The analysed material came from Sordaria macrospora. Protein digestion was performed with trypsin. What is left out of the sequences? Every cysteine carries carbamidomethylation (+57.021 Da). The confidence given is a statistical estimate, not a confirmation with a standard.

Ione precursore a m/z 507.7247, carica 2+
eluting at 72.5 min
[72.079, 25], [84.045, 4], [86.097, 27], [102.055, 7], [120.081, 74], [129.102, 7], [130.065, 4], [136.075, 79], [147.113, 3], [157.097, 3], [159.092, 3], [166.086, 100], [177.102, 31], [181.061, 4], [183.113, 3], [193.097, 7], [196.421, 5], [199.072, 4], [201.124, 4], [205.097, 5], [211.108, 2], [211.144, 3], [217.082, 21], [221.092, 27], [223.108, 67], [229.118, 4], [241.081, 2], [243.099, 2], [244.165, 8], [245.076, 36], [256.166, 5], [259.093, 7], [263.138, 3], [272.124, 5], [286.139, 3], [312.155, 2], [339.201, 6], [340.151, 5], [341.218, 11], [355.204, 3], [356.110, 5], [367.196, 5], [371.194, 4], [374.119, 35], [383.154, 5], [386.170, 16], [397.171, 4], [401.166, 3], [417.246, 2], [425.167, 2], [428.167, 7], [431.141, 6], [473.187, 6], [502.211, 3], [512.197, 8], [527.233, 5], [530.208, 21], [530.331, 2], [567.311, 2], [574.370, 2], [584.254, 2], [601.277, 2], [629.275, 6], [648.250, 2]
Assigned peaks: [(166.09, "y1"), (223.11, "y2"), (386.17, "y3"), (245.08, "b2"), (374.12, "b3"), (473.19, "b4"), (530.21, "b5"), (629.28, "b6"), (205.10, "y2-H2O"), (356.11, "b3-H2O"), (512.20, "b5-H2O"), (217.08, "a2"), (502.21, "a5"), (129.10, "internal-VG-CO"), (157.10, "internal-VG"), (193.10, "internal-YG-CO"), (201.12, "internal-EV-CO"), (211.11, "internal-EV-H2O"), (221.09, "internal-YG"), (229.12, "internal-EV"), (241.08, "internal-EE-H2O"), (256.17, "internal-VGV"), (259.09, "internal-EE"), (263.14, "internal-VY"), (286.14, "internal-EVG"), (72.08, "V immonium"), (84.05, "E-H2O immonium"), (102.06, "E immonium"), (120.08, "F immonium"), (136.08, "Y immonium")]
Best hit: DEEVGVYGF [high]
Calculated mass: 1013.4342 Da | Matched intensity: 76% | Bond coverage: 7 of 8 | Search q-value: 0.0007 | Observed mass: 1013.435 Da | Termini: one end was not made by the enzyme